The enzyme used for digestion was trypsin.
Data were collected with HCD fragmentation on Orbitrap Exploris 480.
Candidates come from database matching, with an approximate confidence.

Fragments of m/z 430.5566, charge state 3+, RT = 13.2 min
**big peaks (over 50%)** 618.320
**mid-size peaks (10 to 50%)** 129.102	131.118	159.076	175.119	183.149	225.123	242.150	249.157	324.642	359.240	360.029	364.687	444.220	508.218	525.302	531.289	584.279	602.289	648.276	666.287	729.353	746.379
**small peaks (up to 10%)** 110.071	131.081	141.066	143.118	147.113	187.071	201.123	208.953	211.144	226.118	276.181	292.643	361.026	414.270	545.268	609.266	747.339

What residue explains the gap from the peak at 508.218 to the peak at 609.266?
The residue mass of threonine (T) is 101.048, which matches the gap of 101.048.

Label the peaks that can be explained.
175.119 is y1 +R; 508.218 is y4 +GM(ox)E; 609.266 is y5 +T; 666.287 is y6 +G; 187.071 is b2 +AD; 525.302 is b5 +KPL; 444.220 is y4-64; 545.268 is y5-64; 602.289 is y6-64; 648.276 is y6-18; 324.642 is y6-18^2; 747.339 is y7-18; 159.076 is a2

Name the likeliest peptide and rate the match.
1. ADKPLVGTGM(ox)ER	0.99

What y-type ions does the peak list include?
y1, y4, y5 and y6.